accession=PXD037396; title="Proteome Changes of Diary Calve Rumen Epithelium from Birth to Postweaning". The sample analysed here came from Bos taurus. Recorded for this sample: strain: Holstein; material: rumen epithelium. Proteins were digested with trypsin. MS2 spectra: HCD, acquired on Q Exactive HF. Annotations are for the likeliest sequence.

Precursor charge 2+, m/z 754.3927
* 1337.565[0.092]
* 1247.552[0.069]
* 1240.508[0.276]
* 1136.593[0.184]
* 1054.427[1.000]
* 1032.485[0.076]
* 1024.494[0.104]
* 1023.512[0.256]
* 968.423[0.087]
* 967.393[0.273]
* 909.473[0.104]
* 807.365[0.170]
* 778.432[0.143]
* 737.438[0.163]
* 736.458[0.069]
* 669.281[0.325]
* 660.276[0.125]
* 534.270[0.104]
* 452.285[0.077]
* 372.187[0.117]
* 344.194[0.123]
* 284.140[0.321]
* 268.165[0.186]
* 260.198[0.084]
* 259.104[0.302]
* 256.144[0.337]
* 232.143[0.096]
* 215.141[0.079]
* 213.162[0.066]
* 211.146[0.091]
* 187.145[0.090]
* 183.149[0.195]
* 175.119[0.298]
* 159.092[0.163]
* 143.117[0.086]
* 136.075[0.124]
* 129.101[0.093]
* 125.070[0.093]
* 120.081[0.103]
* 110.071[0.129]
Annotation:
- y2+, 260.20
- y8+, 778.43
- y9+, 909.47
- y10+, 1023.51
- y11+, 1136.59
- b3+, 259.10
- b4+, 372.19
- y1-H2O+, 129.10
- a4+, 344.19
Peptide call: SGNIINMSSVASSIK (prob. 90%)
Modified residues: none
Elemental formula: C62H110N18O23S
Calculated monoisotopic mass: 1506.7712 Da
Bonds covered: 6 of 14
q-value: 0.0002
From protein: Dehydrogenase/reductase SDR family member 6 (BDH2, Q3T046)
Residues whose order the peaks leave open: S1-N3, S8-S13, I14-K15
Likely also present: GLPWSC(cam)SADEVMR, charge 2, m/z 754.34; its peaks: y1+ 175.12, b3+ 268.17, y4+ 534.27, y7+ 807.37, y8+ 967.39, y9+ 1054.43, y10+ 1240.51, y11+ 1337.57